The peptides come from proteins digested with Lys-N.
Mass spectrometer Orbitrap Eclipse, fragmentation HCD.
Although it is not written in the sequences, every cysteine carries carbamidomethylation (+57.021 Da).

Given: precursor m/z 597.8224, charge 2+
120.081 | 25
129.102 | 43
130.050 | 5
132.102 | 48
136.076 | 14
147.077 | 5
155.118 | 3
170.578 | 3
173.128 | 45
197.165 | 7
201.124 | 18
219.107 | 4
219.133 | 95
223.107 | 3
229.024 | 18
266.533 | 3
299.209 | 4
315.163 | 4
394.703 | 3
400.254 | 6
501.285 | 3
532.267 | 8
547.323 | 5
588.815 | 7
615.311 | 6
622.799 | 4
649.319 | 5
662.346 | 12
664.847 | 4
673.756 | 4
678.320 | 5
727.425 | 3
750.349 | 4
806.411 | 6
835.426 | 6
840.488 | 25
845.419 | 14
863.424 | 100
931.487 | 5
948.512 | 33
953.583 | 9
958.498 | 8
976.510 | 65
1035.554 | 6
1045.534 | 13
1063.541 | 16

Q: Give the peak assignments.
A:
y1 +I	132.102
y2 +S	219.133
b3 +KGI	299.209
b4 +T	400.254
b5 +F	547.323
b6 +D	662.346
b8 +SG	806.411
b9 +G	863.424
b10 +I	976.510
b11 +S	1063.541
y2-H2O	201.124
b8-H2O^2	394.703
b9-H2O	845.419
b10-H2O	958.498
b11-H2O	1045.534
a9	835.426
a10	948.512
precursor-H2O^2	588.815
internal SGGI	315.163
immonium F	120.081

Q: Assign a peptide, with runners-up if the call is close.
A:
  KGITFDSGGISI (high)

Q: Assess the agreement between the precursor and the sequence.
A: Error +0.9 ppm vs. calculated m/z 597.8219.

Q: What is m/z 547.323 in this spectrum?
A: The ion b5 gives the peak at m/z 547.323; it corresponds to the first 5 residues (KGITF), charge 1+.

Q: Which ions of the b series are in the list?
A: b3, b4, b5, b6, b8, b9, b10 and b11.